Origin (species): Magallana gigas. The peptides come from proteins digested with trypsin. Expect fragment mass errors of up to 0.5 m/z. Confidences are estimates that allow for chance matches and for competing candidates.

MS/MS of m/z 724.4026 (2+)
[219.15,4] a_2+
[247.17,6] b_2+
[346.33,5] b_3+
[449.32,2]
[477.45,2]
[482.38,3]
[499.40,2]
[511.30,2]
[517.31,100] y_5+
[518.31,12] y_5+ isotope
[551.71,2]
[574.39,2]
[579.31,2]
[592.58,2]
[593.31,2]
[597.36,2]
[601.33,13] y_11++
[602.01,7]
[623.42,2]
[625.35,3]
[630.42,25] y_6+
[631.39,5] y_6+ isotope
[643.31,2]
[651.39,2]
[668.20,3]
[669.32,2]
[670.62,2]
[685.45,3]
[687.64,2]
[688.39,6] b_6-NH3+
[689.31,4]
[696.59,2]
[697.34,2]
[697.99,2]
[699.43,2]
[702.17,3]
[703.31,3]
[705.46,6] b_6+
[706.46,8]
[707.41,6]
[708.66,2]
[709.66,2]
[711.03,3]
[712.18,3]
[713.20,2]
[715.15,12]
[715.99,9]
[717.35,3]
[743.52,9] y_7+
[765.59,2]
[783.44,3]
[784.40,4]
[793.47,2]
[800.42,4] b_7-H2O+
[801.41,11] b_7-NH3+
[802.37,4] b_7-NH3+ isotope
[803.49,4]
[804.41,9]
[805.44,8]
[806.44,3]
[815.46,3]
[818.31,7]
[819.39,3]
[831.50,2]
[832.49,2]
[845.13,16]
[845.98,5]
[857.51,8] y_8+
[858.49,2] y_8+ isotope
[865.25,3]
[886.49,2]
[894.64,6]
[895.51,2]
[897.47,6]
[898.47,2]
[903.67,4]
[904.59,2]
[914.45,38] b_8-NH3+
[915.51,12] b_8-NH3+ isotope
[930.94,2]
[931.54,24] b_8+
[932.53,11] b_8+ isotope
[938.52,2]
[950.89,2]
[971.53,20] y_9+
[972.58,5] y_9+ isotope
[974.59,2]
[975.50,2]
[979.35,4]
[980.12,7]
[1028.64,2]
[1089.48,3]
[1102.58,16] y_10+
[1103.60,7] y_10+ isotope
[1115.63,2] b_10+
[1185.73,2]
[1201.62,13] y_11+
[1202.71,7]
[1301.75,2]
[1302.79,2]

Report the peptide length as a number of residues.
Its length is 13 residues.

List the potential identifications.
1. FVVMNNLLPSSVK - high, 99%

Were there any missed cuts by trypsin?
The peptide contains none.

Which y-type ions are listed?
y5, y6, y7, y8, y9, y10 and y11.

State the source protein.
PIPK domain-containing protein (A0A8W8P2D9), residues 235 to 247; number of other genes with the same peptide: 3.

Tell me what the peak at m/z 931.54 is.
The ion b_8+ accounts for m/z 931.54: the first 8 residues (FVVMNNLL), charge 1+.